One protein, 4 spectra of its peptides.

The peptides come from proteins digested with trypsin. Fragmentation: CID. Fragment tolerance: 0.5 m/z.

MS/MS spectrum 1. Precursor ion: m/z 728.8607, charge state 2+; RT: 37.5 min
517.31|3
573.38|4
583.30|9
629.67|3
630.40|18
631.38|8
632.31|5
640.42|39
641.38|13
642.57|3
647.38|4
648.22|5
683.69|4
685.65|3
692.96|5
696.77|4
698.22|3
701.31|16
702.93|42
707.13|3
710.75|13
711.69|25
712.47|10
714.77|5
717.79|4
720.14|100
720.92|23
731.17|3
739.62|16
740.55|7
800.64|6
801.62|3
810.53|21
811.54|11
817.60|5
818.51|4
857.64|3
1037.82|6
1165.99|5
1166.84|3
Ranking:
1) QYQNLAVGGYTSR 99%
Peak labels:
* 517.31 = b4-NH3+
* 583.30 = y5+
* 630.40 = b5-NH3+
* 631.38 = b5-NH3+ isotope
* 640.42 = y6+
* 641.38 = y6+ isotope
* 647.38 = b5+
* 701.31 = b6-NH3+
* 720.14 = prec-H2O++
* 739.62 = y7+
* 740.55 = y7+ isotope
* 800.64 = b7-NH3+
* 801.62 = b7-NH3+ isotope
* 810.53 = y8+
* 811.54 = y8+ isotope
* 817.60 = b7+
* 857.64 = b8-NH3+
* 1037.82 = y10+

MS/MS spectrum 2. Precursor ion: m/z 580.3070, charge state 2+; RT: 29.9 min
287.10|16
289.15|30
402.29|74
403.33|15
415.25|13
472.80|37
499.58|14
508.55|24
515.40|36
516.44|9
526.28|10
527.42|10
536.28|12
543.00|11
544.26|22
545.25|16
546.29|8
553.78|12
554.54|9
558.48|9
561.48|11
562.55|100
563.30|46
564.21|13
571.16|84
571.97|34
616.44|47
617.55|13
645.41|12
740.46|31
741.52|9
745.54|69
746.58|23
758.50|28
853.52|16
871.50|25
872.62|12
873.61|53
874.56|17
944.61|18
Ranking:
1) GSAAQETILNR 99%
Peak labels:
* 287.10 = b4+
* 289.15 = y2+
* 402.29 = y3+
* 403.33 = y3+ isotope
* 415.25 = b5+
* 472.80 = y8++
* 508.55 = y9++
* 515.40 = y4+
* 516.44 = y4+ isotope
* 526.28 = b6-H2O+
* 544.26 = b6+
* 571.16 = prec-H2O++
* 616.44 = y5+
* 617.55 = y5+ isotope
* 645.41 = b7+
* 740.46 = b8-H2O+
* 741.52 = b8-H2O+ isotope
* 745.54 = y6+
* 746.58 = y6+ isotope
* 758.50 = b8+
* 853.52 = b9-H2O+
* 871.50 = b9+
* 872.62 = b9+ isotope
* 873.61 = y7+
* 874.56 = y7+ isotope
* 944.61 = y8+

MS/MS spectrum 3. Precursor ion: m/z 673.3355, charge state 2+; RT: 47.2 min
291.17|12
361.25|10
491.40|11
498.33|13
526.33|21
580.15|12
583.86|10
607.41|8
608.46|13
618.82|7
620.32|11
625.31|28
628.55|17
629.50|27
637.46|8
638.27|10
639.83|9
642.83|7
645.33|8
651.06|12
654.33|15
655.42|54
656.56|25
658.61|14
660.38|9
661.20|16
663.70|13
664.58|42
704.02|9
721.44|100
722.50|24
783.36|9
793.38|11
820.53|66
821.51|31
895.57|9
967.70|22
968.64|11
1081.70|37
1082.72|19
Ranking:
1) YTNFVTESIGSK 99%
Peak labels:
* 291.17 = y3+
* 361.25 = b3-H2O+ or y7++
* 491.40 = y5+
* 498.33 = a4+
* 526.33 = b4+
* 607.41 = b5-H2O+
* 608.46 = b5-NH3+
* 620.32 = y6+
* 625.31 = b5+
* 664.58 = prec-H2O++
* 721.44 = y7+
* 722.50 = y7+ isotope
* 820.53 = y8+
* 821.51 = y8+ isotope
* 967.70 = y9+
* 968.64 = y9+ isotope
* 1081.70 = y10+
* 1082.72 = y10+ isotope

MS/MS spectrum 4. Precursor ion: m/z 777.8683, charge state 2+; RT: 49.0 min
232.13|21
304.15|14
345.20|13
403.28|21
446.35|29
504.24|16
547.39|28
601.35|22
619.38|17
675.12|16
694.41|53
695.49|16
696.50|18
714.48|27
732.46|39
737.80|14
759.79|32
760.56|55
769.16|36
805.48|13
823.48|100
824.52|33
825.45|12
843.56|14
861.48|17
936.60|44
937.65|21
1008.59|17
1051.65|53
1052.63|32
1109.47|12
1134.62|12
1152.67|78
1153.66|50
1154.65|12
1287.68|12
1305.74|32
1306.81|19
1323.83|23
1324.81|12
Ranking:
1) TSDVTDLEM[+15.9949]TTIGR 99%
Peak labels:
* 232.13 = y2+
* 304.15 = b3+
* 345.20 = y3+
* 403.28 = b4+
* 446.35 = y4+
* 504.24 = b5+
* 547.39 = y5+
* 601.35 = b6-H2O+
* 619.38 = b6+
* 675.12 = y12-H2O++
* 694.41 = y6+
* 695.49 = y6+ isotope
* 714.48 = b7-H2O+
* 732.46 = b7+
* 769.16 = prec-H2O++
* 805.48 = y7-H2O+
* 823.48 = y7+
* 824.52 = y7+ isotope
* 843.56 = b8-H2O+
* 861.48 = b8+
* 936.60 = y8+
* 937.65 = y8+ isotope
* 1008.59 = b9+
* 1051.65 = y9+
* 1052.63 = y9+ isotope
* 1109.47 = b10+
* 1134.62 = y10-H2O+
* 1152.67 = y10+
* 1153.66 = y10+ isotope
* 1305.74 = b12-H2O+
* 1306.81 = b12-H2O+ isotope
* 1323.83 = b12+
* 1324.81 = b12+ isotope

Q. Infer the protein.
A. Uncharacterized protein (SAMN02745229_03759, A0A1M6EN11, Butyrivibrio fibrisolvens).